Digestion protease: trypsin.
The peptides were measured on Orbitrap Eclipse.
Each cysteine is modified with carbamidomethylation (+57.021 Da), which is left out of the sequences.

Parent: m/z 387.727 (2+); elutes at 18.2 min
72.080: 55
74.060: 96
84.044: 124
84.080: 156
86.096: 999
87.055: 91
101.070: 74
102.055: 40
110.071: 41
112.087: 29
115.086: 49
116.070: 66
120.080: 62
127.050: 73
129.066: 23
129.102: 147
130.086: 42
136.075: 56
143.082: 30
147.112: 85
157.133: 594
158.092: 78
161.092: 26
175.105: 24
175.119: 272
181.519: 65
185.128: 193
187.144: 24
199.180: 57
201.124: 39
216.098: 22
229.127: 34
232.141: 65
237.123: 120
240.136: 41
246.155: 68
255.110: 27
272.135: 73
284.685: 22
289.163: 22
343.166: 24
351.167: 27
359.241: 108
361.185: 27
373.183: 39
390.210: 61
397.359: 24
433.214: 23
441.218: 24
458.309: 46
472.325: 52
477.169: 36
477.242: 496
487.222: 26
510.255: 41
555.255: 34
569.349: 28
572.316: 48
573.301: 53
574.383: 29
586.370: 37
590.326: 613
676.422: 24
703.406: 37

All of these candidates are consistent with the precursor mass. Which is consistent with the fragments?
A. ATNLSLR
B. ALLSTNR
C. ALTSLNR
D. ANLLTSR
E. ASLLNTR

B
Match counts for b and y ions: 2 for A, 7 for B, 5 for C, 2 for D and 3 for E.

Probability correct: 99%
Peak labels: [(175.12, "y1+"), (289.16, "y2+"), (390.21, "y3+"), (477.24, "y4+"), (590.33, "y5+"), (703.41, "y6+"), (185.13, "b2+"), (158.09, "y1-NH3+"), (272.14, "y2-NH3+"), (373.18, "y3-NH3+"), (572.32, "y5-H2O+"), (573.30, "y5-NH3+"), (157.13, "a2+"), (201.12, "internal-LS"), (216.10, "internal-TN"), (74.06, "imm(T)"), (86.10, "imm(L/I)"), (87.06, "imm(N)"), (112.09, "imm(R-NH3)")]